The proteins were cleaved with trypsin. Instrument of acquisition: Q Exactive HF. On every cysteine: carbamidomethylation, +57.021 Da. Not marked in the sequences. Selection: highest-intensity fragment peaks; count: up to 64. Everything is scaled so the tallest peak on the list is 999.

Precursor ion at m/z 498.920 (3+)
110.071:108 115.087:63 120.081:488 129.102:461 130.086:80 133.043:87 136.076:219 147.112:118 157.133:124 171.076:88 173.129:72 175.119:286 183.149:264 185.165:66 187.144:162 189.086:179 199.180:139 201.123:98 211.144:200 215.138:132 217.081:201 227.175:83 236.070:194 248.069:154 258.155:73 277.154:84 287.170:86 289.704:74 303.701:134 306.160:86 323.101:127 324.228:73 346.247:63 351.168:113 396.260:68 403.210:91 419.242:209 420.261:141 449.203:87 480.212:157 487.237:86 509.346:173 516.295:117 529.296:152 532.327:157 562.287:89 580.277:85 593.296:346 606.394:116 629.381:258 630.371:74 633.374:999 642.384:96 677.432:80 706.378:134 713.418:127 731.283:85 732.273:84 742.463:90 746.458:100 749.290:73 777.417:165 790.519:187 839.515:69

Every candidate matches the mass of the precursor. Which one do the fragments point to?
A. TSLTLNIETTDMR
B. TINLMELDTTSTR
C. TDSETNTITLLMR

It is C, TDSETNTITLLMR. Matches among the b and y ions: 4 for A, 2 for B and 8 for C.

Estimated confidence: 99%
Fragment annotation:
mz,ion
175.12,y1 +R
306.16,y2 +M
419.24,y3 +L
532.33,y4 +L
633.37,y5 +T
746.46,y6 +I
217.08,b2 +TD
749.29,b7
258.16,y4-NH3^2+
731.28,b7-H2O
732.27,b7-NH3
189.09,a2
Likely co-fragmented peptide: GPIKIPIALLEM[+15.9949]GK/3 at m/z 499.30, with y1 147.11, y3 351.17, b4 396.26, y4 480.21, b5 509.35, y5 593.30, b6 606.39, y6 706.38, y7 777.42, b8 790.52